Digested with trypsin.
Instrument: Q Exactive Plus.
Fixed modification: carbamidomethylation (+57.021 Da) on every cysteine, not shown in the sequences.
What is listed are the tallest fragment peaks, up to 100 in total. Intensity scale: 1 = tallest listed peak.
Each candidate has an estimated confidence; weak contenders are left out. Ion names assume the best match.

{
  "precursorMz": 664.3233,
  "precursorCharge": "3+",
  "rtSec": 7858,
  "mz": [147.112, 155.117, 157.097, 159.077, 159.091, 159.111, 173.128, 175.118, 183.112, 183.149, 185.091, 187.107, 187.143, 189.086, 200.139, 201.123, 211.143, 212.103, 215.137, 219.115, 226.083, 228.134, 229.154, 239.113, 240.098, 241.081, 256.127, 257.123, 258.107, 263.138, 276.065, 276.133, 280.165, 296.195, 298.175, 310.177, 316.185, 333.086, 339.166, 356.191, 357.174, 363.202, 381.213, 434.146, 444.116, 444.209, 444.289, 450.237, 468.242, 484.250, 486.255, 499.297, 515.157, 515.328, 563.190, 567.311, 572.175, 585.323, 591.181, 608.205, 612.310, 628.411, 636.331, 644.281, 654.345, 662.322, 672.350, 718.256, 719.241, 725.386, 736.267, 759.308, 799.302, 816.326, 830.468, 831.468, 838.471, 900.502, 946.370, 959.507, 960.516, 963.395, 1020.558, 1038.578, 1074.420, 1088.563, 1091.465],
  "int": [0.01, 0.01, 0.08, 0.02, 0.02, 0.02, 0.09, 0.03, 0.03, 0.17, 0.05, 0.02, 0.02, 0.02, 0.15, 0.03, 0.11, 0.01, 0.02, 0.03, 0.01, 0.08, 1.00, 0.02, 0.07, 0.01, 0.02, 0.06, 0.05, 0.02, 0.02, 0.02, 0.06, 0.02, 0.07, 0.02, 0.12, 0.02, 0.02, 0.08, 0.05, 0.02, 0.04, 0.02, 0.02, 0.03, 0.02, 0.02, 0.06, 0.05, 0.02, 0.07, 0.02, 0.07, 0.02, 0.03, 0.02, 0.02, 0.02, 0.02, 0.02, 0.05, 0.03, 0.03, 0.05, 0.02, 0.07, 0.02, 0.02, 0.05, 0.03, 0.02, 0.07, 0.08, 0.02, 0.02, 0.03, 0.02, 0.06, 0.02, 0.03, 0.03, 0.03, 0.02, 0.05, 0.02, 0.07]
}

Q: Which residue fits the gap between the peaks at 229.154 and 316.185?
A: The separation is 87.031, consistent with serine (S) at residue mass 87.032.

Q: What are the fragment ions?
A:
  229.154 y2
  316.185 y3
  900.502 y9
  228.134 b2
  356.191 b3
  484.250 b4
  644.281 b5
  759.308 b6
  816.326 b7
  963.395 b8
  1091.465 b9
  211.143 y2-H2O
  298.175 y3-H2O
  585.323 y6-H2O
  672.350 y7-H2O
  339.166 b3-NH3
  799.302 b7-NH3
  946.370 b8-NH3
  1074.420 b9-NH3
  200.139 a2
  157.097 internal SP-CO
  159.111 internal SV-CO
  173.128 internal IS-CO
  183.112 internal IS-H2O
  185.091 internal SP
  187.107 internal SV
  189.086 internal ST
  201.123 internal IS
  257.123 internal QQ
  276.065 internal CD
  276.133 internal FQ
  333.086 internal CDG
  486.255 internal PISTS

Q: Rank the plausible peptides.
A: NLQQCDGFQPISTSVSPL (almost certain)

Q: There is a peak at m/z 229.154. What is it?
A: The annotation at m/z 229.154 is y2, which stands for the last 2 residues (PL), charge 1+.

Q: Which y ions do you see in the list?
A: y2, y3 and y9.